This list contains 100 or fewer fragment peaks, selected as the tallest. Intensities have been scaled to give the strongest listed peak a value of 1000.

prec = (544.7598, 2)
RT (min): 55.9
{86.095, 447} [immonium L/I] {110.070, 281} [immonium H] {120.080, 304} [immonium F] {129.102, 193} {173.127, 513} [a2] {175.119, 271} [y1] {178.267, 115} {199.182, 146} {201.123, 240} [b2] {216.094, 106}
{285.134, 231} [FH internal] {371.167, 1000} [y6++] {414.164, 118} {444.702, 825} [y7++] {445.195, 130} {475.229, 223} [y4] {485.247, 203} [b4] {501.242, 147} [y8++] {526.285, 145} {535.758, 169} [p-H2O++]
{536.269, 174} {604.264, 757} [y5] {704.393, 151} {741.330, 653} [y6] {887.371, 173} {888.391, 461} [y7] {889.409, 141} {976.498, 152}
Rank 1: SLFHEEGNR, 0.99
Mods: none; Elemental formula: C46H69N15O16; Precursor mass error: +0.3 ppm; Intensity explained: 79%; Backbone bonds with an ion: 6 of 8; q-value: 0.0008; Order not shown by the fragments: E6-N8

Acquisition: Recorded for this sample: organism: Saccharomyces cerevisiae. Protease used: trypsin. Ion dissociation was performed by HCD.